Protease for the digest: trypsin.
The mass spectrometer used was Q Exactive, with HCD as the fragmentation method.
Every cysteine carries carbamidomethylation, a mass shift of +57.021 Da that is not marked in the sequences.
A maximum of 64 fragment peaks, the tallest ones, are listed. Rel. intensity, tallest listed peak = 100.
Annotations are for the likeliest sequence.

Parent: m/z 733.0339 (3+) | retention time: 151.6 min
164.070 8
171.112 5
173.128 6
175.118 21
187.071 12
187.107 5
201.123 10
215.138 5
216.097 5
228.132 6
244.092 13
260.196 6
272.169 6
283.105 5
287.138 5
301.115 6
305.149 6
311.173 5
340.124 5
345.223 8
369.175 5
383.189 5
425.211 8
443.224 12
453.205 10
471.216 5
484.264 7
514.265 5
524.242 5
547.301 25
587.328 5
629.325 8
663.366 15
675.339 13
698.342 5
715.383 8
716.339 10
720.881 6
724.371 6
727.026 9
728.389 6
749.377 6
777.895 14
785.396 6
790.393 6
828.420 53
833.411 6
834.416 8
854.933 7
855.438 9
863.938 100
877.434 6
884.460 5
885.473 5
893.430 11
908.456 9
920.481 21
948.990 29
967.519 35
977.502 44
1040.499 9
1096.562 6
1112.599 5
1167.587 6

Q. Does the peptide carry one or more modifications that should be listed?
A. No, none.

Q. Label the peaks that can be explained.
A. 171.112 is GL internal, 173.128 is VT-CO internal, 187.071 is GE internal, 187.107 is SV internal, 201.123 is VT internal, 216.097 is a3, 228.132 is GGL internal, 244.092 is b3, 260.196 is y2, 283.105 is b4-H2O, 301.115 is b4, 340.124 is b5-H2O, 443.224 is a6, 453.205 is b6-H2O, 471.216 is b6, 524.242 is b7-H2O, 663.366 is y12++, 720.881 is y13++, 727.026 is parent-H2O+++, 728.389 is y6, 777.895 is y14++, 828.420 is y15++, 854.933 is y16-H2O++, 855.438 is y16-H2O++ M+1, 863.938 is y16++, 920.481 is y17++, 948.990 is y18++, 977.502 is y19++, 1112.599 is y10

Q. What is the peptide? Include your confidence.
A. GGEGGLATNDGRPTSVTYGFLK (99%)

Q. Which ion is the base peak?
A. The ion observed at m/z 863.938 is y16++. It represents the last 16 residues (ATNDGRPTSVTYGFLK), charge 2+.

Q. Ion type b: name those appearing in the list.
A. b3, b4 and b6.